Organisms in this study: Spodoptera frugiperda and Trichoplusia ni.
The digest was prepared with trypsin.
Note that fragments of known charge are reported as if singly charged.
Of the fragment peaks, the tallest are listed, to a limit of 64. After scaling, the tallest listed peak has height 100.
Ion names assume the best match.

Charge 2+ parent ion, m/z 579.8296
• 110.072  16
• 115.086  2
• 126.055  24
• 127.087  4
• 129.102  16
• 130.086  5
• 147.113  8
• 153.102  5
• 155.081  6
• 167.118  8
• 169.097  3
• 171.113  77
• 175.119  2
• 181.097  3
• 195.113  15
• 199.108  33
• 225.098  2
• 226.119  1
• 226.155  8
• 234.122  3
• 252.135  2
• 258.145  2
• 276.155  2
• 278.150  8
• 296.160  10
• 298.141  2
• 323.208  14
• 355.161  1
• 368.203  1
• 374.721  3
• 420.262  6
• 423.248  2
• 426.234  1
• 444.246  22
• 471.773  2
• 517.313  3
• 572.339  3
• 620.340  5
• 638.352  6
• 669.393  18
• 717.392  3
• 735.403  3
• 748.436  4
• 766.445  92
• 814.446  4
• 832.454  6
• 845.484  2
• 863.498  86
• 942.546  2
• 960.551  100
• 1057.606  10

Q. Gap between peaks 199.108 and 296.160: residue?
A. The peaks are 97.052 apart, matching proline (P) with residue mass 97.053.

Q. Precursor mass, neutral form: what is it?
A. 1157.645 Da, from (m/z − 1.00728) × 2.

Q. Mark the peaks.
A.
m/z 960.55: y9
m/z 766.45: y7
m/z 863.50: y8
m/z 171.11: a2
m/z 199.11: b2
m/z 444.25: y4
m/z 669.39: y6
m/z 129.10: y1-H2O
m/z 195.11: internal PP
m/z 323.21: internal PPK
m/z 296.16: b3
m/z 1057.61: y10
m/z 167.12: internal PP-CO
m/z 278.15: b3-H2O
m/z 147.11: y1
m/z 226.16: internal PK
m/z 420.26: internal PPPK
m/z 130.09: y1-NH3
m/z 620.34: internal PPKPAE
m/z 748.44: y7-H2O
m/z 181.10: b2-H2O
m/z 572.34: y5
m/z 517.31: internal PPPPK
m/z 374.72: y7-H2O 2+
m/z 169.10: internal PA
m/z 942.55: y9-H2O
m/z 276.16: y2
m/z 258.15: y2-H2O
m/z 423.25: y8-H2O 2+
m/z 845.48: y8-H2O
m/z 298.14: internal PAE
m/z 471.77: y9-H2O 2+
m/z 426.23: y4-H2O

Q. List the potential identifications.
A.
1) TPPPPPKPAEK: 0.99

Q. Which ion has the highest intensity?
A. At m/z 960.551: y9, corresponding to the last 9 residues (PPPPKPAEK), charge 1+.

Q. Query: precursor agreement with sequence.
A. Using the theoretical m/z of 579.8295, one obtains an error of +0.2 ppm.

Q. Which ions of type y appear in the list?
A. y1, y2, y4, y5, y6, y7, y8, y9 and y10.

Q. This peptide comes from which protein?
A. SFRICE_000186 (SFRICE_000186, A0A2H1W1R2, Spodoptera frugiperda), residues 569 to 579; it is shared, with other genes numbering 1.